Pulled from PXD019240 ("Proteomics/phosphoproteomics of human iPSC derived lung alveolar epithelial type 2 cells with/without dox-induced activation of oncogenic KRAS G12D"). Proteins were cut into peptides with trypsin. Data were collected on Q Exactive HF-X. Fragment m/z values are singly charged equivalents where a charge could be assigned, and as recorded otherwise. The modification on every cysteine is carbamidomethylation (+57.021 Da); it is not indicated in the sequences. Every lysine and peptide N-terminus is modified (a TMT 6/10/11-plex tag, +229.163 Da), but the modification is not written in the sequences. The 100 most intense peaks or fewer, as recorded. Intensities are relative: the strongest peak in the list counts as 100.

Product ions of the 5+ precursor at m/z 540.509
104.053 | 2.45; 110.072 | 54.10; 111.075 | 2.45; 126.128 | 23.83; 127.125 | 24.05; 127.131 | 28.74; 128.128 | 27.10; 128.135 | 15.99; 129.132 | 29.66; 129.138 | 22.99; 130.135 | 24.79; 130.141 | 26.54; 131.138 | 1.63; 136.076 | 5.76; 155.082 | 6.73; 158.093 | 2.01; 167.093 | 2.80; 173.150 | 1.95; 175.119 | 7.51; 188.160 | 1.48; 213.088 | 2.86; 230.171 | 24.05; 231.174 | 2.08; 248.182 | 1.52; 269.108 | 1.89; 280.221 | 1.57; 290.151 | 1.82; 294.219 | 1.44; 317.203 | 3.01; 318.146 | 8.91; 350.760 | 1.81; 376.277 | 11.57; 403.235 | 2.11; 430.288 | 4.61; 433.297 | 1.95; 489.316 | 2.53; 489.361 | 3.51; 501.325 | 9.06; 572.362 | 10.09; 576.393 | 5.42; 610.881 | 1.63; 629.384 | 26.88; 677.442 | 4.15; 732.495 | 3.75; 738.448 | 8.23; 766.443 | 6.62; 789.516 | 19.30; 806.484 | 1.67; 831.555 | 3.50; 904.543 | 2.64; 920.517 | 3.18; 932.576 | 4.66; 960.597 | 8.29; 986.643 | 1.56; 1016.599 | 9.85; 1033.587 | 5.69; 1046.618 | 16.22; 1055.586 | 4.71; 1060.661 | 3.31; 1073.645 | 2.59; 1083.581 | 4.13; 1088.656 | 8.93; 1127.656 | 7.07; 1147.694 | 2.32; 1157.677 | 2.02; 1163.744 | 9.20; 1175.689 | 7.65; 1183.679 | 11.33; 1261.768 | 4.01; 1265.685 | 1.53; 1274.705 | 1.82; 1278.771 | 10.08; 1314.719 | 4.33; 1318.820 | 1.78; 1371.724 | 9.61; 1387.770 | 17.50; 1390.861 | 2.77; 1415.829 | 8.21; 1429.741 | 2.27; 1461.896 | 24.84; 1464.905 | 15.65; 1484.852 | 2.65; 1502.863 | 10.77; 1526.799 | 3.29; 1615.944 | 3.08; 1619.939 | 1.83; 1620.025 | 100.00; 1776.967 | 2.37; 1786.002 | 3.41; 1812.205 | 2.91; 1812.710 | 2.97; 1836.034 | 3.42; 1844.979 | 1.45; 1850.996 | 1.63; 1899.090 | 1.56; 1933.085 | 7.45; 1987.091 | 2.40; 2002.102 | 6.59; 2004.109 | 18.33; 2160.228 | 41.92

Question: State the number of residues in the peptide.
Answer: Its length is 19 residues.

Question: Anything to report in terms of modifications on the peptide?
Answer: No.

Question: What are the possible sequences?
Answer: SLAAGHPGYISHDKETSIK
P(correct): 0.99

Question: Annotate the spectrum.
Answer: Imm-H 110.072, Imm-H isotope 111.075, reporter ion 126.128, reporter ion 127.125, reporter ion 127.131, reporter ion 128.128, reporter ion 128.135, reporter ion 129.132, reporter ion 129.138, reporter ion 130.135, reporter ion 130.141, reporter ion 131.138, Imm-Y 136.076, tag ion 230.171, tag ion isotope 231.174, b1 317.203, int PGY 318.146, y1 376.277, b2 430.288, y2 489.361, b3 501.325, b4 572.362, y3 576.393, b5 629.384, y4 677.442, a6 738.448, b6 766.443, y5 806.484, b8 920.517, a9 1055.586, b9 1083.581, y6 1163.744, b11-H2O 1265.685, y7 1278.771, y8 1415.829, y9-H2O 1484.852, y9 1502.863, y10 1615.944, y12 1836.034, y13 1933.085

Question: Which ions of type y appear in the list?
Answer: y1, y2, y3, y4, y5, y6, y7, y8, y9, y10, y12 and y13.

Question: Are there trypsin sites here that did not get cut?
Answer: Cleavage was missed after K14, for a total of 1.

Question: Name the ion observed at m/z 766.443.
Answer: Peak at m/z 766.443, assigned b6: the first 6 residues (SLAAGH), charge 1+.